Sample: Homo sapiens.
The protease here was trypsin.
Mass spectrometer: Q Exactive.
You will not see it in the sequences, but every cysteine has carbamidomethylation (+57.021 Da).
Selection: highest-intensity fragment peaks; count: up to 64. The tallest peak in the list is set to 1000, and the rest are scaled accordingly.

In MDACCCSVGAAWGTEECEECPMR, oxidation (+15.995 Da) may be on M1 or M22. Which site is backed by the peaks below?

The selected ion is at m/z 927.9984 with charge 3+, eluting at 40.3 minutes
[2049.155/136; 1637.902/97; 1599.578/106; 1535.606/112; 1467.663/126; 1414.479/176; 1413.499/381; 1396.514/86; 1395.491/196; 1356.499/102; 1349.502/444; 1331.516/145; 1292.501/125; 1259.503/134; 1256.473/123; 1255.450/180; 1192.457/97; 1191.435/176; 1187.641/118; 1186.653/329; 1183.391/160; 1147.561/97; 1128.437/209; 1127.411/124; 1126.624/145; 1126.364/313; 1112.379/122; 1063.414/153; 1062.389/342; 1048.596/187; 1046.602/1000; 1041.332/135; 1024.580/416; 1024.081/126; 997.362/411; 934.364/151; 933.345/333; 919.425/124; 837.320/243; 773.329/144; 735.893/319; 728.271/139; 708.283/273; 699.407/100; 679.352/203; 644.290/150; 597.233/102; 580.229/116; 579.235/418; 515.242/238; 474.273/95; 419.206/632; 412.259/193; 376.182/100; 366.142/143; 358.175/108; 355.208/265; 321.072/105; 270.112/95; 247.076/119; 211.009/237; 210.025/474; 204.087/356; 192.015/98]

The modification must be on M22, not on M1, to fit y3 at 419.206, y4 at 579.235 and y7 at 997.362. The position is M22, as in MDACCCSVGAAWGTEECEECPM[+15.9949]R.

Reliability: 99%
Fragment matches:
b2	247.076
y3-CH4SO	355.208
y3	419.206
y4-CH4SO	515.242
y4	579.235
y5	708.283
y6-CH4SO	773.329
y6	837.320
y7	997.362
b9	1041.332
b10	1112.379
b11	1183.391
y9	1255.450
y10-CH4SO	1292.501
y10	1356.499
y11-H2O	1395.491
y11	1413.499
y12	1599.578